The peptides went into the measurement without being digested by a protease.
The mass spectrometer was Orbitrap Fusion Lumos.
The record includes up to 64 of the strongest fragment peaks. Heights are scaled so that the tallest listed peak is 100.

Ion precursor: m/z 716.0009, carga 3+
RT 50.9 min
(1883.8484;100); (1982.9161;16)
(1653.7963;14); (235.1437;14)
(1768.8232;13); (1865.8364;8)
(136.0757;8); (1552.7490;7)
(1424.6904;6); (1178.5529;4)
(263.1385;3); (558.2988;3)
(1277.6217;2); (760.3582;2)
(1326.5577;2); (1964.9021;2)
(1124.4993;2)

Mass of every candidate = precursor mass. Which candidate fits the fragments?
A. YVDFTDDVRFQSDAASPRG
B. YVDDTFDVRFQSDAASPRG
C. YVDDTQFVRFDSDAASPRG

Answer: C
In terms of matched b and y ions, the counts are 6 for A, 8 for B and 11 for C.

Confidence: 99%
Interpreted peaks: immonium Y at 136.0757; a2 at 235.1437; b2 at 263.1385; y6 at 558.2988; y8 at 760.3582; y11 at 1178.5529; y12 at 1277.6217; y13 at 1424.6904; y14 at 1552.7490; y15 at 1653.7963; y16 at 1768.8232; y17-H2O at 1865.8364; y17 at 1883.8484; y18-H2O at 1964.9021; y18 at 1982.9161